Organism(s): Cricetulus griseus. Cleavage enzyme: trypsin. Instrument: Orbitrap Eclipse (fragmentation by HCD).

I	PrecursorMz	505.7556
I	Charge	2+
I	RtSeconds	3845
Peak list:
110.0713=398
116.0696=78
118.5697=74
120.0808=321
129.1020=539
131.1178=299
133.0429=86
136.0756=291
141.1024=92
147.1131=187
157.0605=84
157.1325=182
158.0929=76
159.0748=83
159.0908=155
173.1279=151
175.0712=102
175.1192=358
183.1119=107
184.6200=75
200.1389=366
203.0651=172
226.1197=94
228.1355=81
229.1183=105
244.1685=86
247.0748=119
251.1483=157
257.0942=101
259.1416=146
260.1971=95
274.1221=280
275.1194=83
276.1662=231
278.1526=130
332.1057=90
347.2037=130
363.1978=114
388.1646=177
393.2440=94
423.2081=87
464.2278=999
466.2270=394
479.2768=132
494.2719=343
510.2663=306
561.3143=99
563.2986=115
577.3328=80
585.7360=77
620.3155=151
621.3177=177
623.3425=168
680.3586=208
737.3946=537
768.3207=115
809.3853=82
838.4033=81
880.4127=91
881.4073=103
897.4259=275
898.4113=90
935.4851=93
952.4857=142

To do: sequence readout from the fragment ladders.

With a charge of 2+, the precursor at m/z 505.7556 amounts to 1009.497 Da as a neutral molecule.

The y ladder begins at 19.018 (water plus a proton) and is read from the C-terminus:
y1 175.1192: +156.1014 = R
y2 276.1662: +101.0470 = T
y3 363.1978: +87.0316 = S
y4 510.2663: +147.0685 = F
y6 737.3946: +227.1283 = a gap, perhaps A + R, or L/I + N, or Q + V
y7 897.4259: +160.0313 = C(+57.02)
Subtract the last y ion from the whole peptide (MH+): 113.08 = L/I

b ladder, read from the N-terminal end, beginning with a proton (1.007):
b2 274.1221: +273.1148 = a gap, perhaps C(+57.02) + L/I, or S + W
b3 388.1646: +114.0425 = N

Joining the ladders at b 388.1646 and y 510.2663: 113.08 = L/I

LC[Carbamidomethyl]NIFSTR, calculated mass 1009.502 Da, is the peptide that was matched. The ladders do not distinguish L from I.

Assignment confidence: 0.99
Interpreted peaks: 737.39 y6, 175.12 y1, 120.08 imm F, 510.27 y4, 274.12 b2, 897.43 y7, 276.17 y2, 388.16 b3, 259.14 y2-NH3, 363.20 y3, 133.04 imm C(cam), 158.09 y1-NH3